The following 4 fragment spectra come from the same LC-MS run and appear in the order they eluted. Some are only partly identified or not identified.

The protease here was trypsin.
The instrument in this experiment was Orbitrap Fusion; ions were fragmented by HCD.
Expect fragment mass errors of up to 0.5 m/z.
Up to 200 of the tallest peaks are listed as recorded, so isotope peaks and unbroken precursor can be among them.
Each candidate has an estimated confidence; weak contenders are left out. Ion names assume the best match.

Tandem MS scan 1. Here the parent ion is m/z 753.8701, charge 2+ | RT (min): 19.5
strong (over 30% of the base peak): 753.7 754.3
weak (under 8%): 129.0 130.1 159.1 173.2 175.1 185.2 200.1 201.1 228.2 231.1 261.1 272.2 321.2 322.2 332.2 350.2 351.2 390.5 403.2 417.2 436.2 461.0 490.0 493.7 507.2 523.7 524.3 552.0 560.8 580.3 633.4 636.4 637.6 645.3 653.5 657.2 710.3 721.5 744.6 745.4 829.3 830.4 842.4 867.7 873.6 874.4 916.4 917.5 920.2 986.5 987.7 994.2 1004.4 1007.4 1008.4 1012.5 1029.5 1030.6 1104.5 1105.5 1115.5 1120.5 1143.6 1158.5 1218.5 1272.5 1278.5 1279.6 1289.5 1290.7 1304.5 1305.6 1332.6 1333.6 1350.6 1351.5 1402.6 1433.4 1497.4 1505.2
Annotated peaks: 173.2 a2, 175.1 y1, 201.1 b2, 272.2 y2-NH3, 332.2 b3, 403.2 y3, 461.0 b4, 523.7 y9++, 633.4 y5, 710.3 y12++, 744.6 parent-H2O++, 829.3 y7-NH3, 830.4 y7-NH3 M+1, 874.4 b8, 1029.5 y9-NH3, 1030.6 y9-NH3 M+1, 1104.5 b10, 1105.5 b10 M+1, 1158.5 y10-NH3, 1218.5 b11, 1289.5 y11-NH3, 1290.7 y11-NH3 M+1, 1304.5 a12, 1332.6 b12, 1333.6 b12 M+1, 1402.6 y12-NH3
Plausible peptides: {"SIMELSGRTENNR": "95%"}
Bonds covered: 8 of 12
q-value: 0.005

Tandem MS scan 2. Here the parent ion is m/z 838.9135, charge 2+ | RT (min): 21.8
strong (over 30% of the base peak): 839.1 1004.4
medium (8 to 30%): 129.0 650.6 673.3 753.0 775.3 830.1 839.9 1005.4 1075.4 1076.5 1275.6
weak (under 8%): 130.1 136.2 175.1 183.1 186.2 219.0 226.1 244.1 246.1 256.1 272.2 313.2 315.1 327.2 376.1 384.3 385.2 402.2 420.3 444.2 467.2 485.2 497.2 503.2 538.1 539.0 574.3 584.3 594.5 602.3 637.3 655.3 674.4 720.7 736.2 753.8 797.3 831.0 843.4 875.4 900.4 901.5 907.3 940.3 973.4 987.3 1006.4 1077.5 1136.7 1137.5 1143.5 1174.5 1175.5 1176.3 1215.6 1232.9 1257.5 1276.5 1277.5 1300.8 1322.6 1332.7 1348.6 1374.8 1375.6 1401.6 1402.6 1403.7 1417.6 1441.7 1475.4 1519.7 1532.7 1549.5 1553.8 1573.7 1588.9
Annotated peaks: 175.1 y1, 256.1 b3-H2O, 384.3 b4-H2O, 402.2 b4, 485.2 b5-H2O, 503.2 b5, 538.1 y11++, 574.3 a6, 584.3 b6-H2O, 602.3 b6, 655.3 b7-H2O, 673.3 b7, 674.4 b7 M+1, 830.1 parent-H2O++, 907.3 y9, 1004.4 y10, 1005.4 y10 M+1, 1075.4 y11, 1076.5 y11 M+1, 1174.5 y12, 1175.5 y12 M+1, 1257.5 y13-H2O, 1275.6 y13, 1276.5 y13 M+1
Plausible peptides: {"GTDKTVAPAGGEAFEAR": "98%"}
Bonds covered: 6 of 16
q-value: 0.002

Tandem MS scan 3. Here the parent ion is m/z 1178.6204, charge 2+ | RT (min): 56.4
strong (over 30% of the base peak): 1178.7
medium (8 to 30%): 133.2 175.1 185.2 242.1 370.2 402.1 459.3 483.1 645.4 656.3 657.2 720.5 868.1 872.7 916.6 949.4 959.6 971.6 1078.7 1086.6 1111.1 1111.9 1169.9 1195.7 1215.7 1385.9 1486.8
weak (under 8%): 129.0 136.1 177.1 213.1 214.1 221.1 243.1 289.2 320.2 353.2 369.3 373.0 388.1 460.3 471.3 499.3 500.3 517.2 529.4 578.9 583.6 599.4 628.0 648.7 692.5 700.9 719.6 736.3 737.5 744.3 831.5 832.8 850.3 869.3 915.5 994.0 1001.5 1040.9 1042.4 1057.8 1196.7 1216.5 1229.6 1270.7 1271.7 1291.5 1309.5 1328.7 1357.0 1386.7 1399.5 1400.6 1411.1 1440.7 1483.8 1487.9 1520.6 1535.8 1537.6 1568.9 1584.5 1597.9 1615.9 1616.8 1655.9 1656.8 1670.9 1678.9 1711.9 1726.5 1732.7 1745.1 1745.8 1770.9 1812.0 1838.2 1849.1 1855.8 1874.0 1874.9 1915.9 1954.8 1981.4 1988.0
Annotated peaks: 175.1 y1, 214.1 a2, 242.1 b2, 289.2 y2, 353.2 b3-NH3, 370.2 b3, 402.1 y3, 483.1 b4, 499.3 y4-H2O, 500.3 y4-NH3, 517.2 y4, 599.4 y10-H2O++, 645.4 y5, 872.7 y7 or y15++, 971.6 b8, 994.0 y17++, 1001.5 y8, 1169.9 parent-H2O++, 1215.7 y10, 1216.5 y10 M+1, 1328.7 y11, 1385.9 y12, 1386.7 y12 M+1, 1486.8 y13, 1487.9 y13 M+1, 1597.9 y14-H2O, 1615.9 y14, 1616.8 y14 M+1, 1711.9 b15, 1812.0 a16, 1855.8 y16-H2O, 1874.0 y16, 1874.9 y16 M+1
Plausible peptides: {"LQQIEEETGLTIEQVKDINR": "99%"}
Bonds covered: 14 of 19
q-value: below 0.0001

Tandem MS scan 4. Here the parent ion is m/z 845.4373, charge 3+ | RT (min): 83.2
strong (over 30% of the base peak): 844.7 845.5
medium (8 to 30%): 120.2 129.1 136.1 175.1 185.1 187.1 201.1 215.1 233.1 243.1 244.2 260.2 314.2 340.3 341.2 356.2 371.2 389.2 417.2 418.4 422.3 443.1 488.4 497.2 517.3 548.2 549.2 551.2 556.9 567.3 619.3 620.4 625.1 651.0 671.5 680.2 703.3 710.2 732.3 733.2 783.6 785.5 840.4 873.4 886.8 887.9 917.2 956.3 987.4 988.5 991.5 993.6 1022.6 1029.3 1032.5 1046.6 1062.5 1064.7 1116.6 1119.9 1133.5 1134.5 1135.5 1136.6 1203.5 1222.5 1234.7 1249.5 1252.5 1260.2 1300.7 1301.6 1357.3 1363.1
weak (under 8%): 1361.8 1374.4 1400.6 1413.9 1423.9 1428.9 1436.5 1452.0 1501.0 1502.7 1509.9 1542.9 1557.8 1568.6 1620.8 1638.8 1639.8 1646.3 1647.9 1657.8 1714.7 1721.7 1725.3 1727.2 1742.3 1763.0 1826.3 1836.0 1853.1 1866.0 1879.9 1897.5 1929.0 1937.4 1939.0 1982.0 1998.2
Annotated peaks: 120.2 immonium F, 129.1 b2++, 136.1 immonium Y, 175.1 y1, 314.2 b3, 371.2 y3-H2O, 389.2 y3, 517.3 y4, 548.2 y14+++, 651.0 y11++, 1022.6 b9, 1029.3 y18++, 1203.5 y21++, 1234.7 b11, 1300.7 y11, 1301.6 y11 M+1, 1501.0 b13, 1647.9 b14
Plausible peptides: {"KQGYVSTEELVEHFSVSPQTIR": "60%", "anything else": "40%"}